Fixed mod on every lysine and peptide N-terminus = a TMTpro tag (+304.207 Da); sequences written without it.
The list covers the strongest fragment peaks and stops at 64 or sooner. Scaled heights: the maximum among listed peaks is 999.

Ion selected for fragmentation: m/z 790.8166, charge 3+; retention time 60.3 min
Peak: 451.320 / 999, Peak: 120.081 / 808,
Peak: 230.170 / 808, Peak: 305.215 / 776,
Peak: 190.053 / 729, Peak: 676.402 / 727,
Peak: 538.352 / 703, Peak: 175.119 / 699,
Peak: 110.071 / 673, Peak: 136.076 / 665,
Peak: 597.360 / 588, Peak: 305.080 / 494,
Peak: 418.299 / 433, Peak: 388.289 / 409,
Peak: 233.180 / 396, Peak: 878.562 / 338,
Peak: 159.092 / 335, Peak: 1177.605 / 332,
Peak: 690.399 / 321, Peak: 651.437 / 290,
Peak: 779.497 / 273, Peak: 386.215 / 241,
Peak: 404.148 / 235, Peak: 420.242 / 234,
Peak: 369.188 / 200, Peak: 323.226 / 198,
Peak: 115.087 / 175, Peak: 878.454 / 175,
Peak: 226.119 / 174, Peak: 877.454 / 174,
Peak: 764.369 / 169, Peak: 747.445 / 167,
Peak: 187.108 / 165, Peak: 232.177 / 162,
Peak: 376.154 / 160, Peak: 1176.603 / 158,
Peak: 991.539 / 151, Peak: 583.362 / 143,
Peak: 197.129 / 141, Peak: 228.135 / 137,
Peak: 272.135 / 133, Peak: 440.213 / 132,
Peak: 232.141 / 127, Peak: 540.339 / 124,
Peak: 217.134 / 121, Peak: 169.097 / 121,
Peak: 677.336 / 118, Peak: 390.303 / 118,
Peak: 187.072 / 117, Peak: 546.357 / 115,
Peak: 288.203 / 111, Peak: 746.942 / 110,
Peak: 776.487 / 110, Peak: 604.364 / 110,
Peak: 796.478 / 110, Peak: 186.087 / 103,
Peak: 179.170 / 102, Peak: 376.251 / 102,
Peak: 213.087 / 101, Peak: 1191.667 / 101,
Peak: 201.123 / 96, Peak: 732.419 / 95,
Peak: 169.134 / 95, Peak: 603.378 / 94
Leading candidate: DKINNWIVQLSK
ID confidence: 99%
Also possible: none
Modifications: only the fixed ones
Calculated mass: 2369.4253 Da
Error: +1.1 ppm
Intensity explained: 30%
Bonds covered: 9 of 11
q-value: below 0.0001
Stretches of unproven order: K2-N4
Ions assigned:
mz,ion
451.320,y1+
305.215,tag ion
538.352,y2+
597.360,b5++
878.562,y5+
159.092,imm W
690.399,b6++
651.437,y3+
779.497,y4+
420.242,b1+
747.445,b7++ isotope
540.339,b4++
746.942,b7++
796.478,b8++

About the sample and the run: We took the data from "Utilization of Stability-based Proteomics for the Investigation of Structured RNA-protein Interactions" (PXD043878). The specimen is from Homo sapiens. Sample details: strain: LNCaP; material: nuclear lysate. The digestion used trypsin. Data were collected with HCD fragmentation on Orbitrap Exploris 480.